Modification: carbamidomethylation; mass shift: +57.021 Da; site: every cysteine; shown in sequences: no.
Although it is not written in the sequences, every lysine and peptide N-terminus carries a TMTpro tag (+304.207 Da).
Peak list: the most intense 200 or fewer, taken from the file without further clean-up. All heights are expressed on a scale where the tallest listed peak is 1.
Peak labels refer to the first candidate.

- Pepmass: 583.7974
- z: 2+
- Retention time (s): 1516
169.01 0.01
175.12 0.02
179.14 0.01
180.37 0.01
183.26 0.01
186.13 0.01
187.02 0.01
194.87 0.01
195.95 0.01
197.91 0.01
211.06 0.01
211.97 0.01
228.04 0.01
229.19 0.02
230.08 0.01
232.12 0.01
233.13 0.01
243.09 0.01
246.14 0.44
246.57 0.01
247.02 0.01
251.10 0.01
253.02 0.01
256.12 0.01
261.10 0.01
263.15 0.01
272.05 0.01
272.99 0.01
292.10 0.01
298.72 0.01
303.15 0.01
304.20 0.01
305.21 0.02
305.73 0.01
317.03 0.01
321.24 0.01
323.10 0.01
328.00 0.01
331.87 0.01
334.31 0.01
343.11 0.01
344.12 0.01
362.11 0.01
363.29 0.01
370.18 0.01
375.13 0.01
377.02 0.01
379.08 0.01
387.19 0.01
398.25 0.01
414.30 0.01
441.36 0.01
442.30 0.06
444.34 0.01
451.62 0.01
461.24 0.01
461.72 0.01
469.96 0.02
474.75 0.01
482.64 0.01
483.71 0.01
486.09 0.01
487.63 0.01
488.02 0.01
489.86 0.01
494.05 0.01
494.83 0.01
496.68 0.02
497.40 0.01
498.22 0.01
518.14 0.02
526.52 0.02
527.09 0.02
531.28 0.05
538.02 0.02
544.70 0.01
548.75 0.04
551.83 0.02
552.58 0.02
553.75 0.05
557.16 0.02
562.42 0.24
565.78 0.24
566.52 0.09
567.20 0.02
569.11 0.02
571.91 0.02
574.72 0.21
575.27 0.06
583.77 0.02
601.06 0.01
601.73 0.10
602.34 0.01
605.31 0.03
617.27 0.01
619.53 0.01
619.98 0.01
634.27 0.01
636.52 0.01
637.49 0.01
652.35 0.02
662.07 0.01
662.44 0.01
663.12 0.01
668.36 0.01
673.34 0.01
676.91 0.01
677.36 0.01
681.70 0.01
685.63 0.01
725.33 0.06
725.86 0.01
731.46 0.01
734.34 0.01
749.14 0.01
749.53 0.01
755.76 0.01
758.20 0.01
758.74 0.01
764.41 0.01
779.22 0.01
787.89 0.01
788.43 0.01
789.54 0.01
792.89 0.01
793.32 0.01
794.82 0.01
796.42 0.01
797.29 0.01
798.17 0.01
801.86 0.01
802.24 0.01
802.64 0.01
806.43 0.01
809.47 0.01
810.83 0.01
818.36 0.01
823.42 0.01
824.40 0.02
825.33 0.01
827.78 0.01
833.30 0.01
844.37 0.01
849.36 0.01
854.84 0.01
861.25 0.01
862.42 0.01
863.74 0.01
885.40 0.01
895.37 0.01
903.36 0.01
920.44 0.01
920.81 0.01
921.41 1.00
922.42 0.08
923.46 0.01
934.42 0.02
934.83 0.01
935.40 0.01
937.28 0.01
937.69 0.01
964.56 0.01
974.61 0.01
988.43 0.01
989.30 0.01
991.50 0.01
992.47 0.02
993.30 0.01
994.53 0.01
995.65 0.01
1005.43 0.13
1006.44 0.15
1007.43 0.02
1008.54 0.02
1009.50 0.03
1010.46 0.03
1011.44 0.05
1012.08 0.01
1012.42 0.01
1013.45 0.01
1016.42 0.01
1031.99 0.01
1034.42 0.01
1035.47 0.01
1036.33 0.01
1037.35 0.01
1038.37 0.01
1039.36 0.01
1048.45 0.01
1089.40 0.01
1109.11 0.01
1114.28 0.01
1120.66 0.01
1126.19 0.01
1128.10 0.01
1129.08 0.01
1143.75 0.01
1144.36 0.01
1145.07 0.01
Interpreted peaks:
246.14 y2
562.42 y6
725.33 y7
442.30 b1
605.31 b2
921.41 b6
992.47 b7
574.72 parent-18(2+)
922.42 b6 M+1
993.30 b7 M+1
Possible identities: {"HYGSGDAR": 0.98}
PTMs: only the fixed ones; Elemental formula: C43[13C]7H76N14[15N]2O16; Precursor error: +0.1 ppm; Intensity explained: 52%; Bond coverage: 4 of 7; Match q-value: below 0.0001; Protein: Methionine ABC transporter ATP-binding protein (KY5_0644, A0A291Q248); Residues: 16-23; Species: Streptomyces formicae

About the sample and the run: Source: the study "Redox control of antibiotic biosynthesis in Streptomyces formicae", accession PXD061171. The sample comes from Streptomyces formicae. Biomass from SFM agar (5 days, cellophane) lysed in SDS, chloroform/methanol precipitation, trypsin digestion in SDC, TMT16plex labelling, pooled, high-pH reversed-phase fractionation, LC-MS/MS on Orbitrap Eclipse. Experimental condition: material: whole-cell biomass; medium: SFM agar; time: 5 days growth. The protein sample was treated with trypsin for digestion. How were the spectra acquired? On Orbitrap Eclipse, using CID. Fragment tolerance: 0.5 m/z.